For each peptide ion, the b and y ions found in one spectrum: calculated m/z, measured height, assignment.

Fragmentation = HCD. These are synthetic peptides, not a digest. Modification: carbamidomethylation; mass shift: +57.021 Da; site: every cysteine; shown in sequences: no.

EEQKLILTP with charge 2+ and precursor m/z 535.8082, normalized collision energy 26
116.071:999 "y1" / 217.118:380 "y2" / 478.277:89 "b8(2+)" / 741.414:129 "b6" / 854.498:207 "b7" / 955.546:279 "b8"

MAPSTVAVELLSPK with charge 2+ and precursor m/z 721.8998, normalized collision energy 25
147.113:3 "y1" / 203.085:45 "b2" / 244.166:38 "y2" / 300.138:10 "b3" / 331.198:119 "y3" / 387.170:5 "b4" /
444.282:17 "y4" / 488.217:5 "b5" / 557.366:19 "y5" / 587.286:21 "b6" / 620.861:999 "y12(2+)" / 656.380:53 "y13(2+)" /
686.408:43 "y6" / 757.391:4 "b8" / 785.477:69 "y7" / 856.514:150 "y8" / 886.434:4 "b9" / 955.582:73 "y9" /
1056.630:63 "y10" / 1112.602:14 "b11" / 1143.662:59 "y11" / 1240.715:117 "y12" / 1311.752:13 "y13"

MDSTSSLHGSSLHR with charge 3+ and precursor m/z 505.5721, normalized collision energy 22
175.119:18 "y1" / 247.075:192 "b2" / 312.178:8 "y2" / 334.107:13 "b3" / 397.207:16 "y7(2+)" / 430.184:13 "b8(2+)" /
497.265:33 "y9(2+)" / 540.781:164 "y10(2+)" / 591.305:129 "y11(2+)" / 634.821:916 "y12(2+)" / 656.347:40 "y6" / 692.334:999 "y13(2+)"

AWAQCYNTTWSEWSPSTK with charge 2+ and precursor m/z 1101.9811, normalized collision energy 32
147.113:81 "y1" / 248.160:154 "y2" / 258.124:774 "b2" / 329.161:201 "b3" / 335.193:83 "y3" / 432.245:999 "y4" /
457.219:71 "b4" / 519.277:590 "y5" / 705.357:282 "y6" / 834.399:174 "y7" / 921.431:421 "y8" / 1107.510:247 "y9" /
1208.558:172 "y10" / 1309.606:227 "y11" / 1423.649:267 "y12" / 1586.712:157 "y13" / 1746.743:184 "y14"

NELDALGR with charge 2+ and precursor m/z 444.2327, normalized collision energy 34
175.119:297 "y1" / 232.140:200 "y2" / 244.093:342 "b2" / 345.224:199 "y3" / 357.177:79 "b3" / 416.262:999 "y4" /
531.289:939 "y5" / 644.373:841 "y6" / 773.415:91 "y7"

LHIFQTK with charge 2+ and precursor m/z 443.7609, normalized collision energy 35
147.113:494 "y1" / 248.160:215 "y2" / 251.150:999 "b2" / 364.234:173 "b3" / 376.219:85 "y3" / 387.219:806 "y6(2+)" /
523.287:323 "y4" / 636.372:478 "y5"

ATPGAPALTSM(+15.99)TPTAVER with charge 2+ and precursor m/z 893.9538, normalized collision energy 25
173.092:6 "b2" / 175.119:8 "y1" / 270.145:1 "b3" / 304.162:13 "y2" / 327.166:12 "b4" / 398.203:85 "b5" /
403.230:9 "y3" / 474.267:4 "y4" / 495.256:3 "b6" / 554.769:1 "y10(2+)" / 566.293:6 "b7" / 575.315:2 "y5" /
611.311:2 "y11(2+)" / 646.829:1 "y12(2+)" / 672.367:27 "y6" / 679.377:20 "b8" / 695.356:241 "y13(2+)" / 730.874:21 "y14(2+)" /
759.385:2 "y15(2+)" / 773.415:19 "y7" / 780.425:10 "b9" / 807.911:999 "y16(2+)" / 858.435:15 "y17(2+)" / 867.457:3 "b10" /
920.451:12 "y8" / 1007.483:34 "y9" / 1014.492:3 "b11" / 1108.530:55 "y10" / 1115.540:6 "b12" / 1212.593:1 "b13" /
1221.614:21 "y11" / 1292.651:6 "y12" / 1313.641:1 "b14" / 1384.678:2 "b15" / 1389.704:174 "y13" / 1460.741:3 "y14" /
1483.746:3 "b16" / 1517.763:8 "y15" / 1612.789:2 "b17" / 1614.816:7 "y16"

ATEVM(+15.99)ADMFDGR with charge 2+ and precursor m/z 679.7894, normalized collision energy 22
173.092:159 "b2" / 175.119:20 "y1" / 232.140:227 "y2" / 302.135:378 "b3" / 347.167:200 "y3" / 401.203:351 "b4" /
479.691:127 "y8(2+)" / 494.236:270 "y4" / 529.226:413 "y9(2+)" / 548.238:241 "b5" / 593.747:325 "y10(2+)" / 619.276:131 "b6" /
625.276:227 "y5" / 644.271:181 "y11(2+)" / 734.303:96 "b7" / 740.303:430 "y6" / 811.340:723 "y7" / 865.343:78 "b8" /
958.376:999 "y8" / 1012.411:56 "b9" / 1057.444:394 "y9" / 1127.438:57 "b10" / 1184.460:9 "b11" / 1186.487:150 "y10"

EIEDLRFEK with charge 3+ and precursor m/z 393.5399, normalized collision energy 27
147.113:184 "y1" / 243.134:24 "b2" / 276.155:20 "y2" / 290.166:66 "y4(2+)" / 346.708:670 "y5(2+)" / 404.222:562 "y6(2+)" /
423.224:51 "y3" / 468.743:999 "y7(2+)" / 487.203:2 "b4" / 525.285:53 "y8(2+)" / 579.325:39 "y4" / 692.409:53 "y5" /
807.436:32 "y6" / 936.479:9 "y7"